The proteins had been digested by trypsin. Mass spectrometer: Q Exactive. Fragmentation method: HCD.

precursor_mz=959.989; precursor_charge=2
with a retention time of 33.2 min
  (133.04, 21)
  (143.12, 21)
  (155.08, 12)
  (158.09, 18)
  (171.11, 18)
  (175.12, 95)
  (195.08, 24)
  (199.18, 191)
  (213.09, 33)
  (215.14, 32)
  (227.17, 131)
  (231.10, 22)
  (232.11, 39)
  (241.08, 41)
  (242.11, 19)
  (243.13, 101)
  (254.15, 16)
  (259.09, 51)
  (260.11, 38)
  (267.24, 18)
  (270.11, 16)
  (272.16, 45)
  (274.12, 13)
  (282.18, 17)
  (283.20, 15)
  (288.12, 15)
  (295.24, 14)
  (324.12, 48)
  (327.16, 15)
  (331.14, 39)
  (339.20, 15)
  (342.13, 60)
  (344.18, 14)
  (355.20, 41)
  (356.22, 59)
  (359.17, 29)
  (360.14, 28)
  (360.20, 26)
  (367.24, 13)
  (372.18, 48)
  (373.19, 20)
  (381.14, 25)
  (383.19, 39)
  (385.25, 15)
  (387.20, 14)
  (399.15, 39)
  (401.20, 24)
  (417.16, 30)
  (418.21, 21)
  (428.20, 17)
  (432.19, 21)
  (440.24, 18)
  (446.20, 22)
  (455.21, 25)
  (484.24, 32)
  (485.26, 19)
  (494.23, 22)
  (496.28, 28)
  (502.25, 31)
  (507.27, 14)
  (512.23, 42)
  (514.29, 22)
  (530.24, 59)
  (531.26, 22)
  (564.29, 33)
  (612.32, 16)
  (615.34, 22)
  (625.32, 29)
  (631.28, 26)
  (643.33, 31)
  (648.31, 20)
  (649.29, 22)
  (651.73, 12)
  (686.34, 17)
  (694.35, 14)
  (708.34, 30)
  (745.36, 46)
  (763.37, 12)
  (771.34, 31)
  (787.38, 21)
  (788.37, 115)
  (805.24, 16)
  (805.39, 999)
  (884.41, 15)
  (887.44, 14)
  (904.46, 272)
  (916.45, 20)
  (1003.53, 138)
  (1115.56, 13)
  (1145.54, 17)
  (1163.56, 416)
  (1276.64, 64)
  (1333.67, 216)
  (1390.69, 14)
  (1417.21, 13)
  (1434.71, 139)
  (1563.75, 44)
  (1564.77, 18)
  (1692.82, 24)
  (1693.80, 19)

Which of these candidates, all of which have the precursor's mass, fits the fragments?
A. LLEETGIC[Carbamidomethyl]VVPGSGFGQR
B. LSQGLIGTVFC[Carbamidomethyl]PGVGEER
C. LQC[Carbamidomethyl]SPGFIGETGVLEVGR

A
Matched b and y ions: 18 for A, 1 for B and 1 for C.

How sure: 0.99
Labelled peaks: immonium C(cam) (133.04); int. GI-CO (143.12); int. PG (155.08); y1-NH3+ (158.09); int. GI (171.11); y1+ (175.12); a2+ (199.18); int. ET-H2O (213.09); int. LE-CO (215.14); b2+ (227.17); int. ET (231.10); int. C[Carbamidomethyl]V-CO (232.11); int. EE-H2O (241.08); int. PGS (242.11); int. LE (243.13); int. VPG (254.15); int. EE (259.09); int. C[Carbamidomethyl]V (260.11); int. TGI (272.16); int. IC[Carbamidomethyl] (274.12); int. GIC[Carbamidomethyl] (331.14); int. EET-H2O (342.13); b3+ (356.22); int. C[Carbamidomethyl]VV (359.17); int. EET (360.14); y3+ (360.20); int. LEE (372.18); int. IC[Carbamidomethyl]V (373.19); int. ETGI (401.20); int. EETG (417.16); int. TGIC[Carbamidomethyl] (432.19); int. PGSGF (446.20); b4+ (485.26); y4+ (507.27); y5+ (564.29); b6-H2O+ (625.32); b6+ (643.33); y7+ (708.34); y8-H2O+ (787.38); y8-NH3+ (788.37); y8+ (805.39); y9-NH3+ (887.44); y9+ (904.46); b8+ (916.45); y10+ (1003.53); y11-H2O+ (1145.54); y11+ (1163.56); y12+ (1276.64); y13+ (1333.67); y14+ (1434.71); y15+ (1563.75)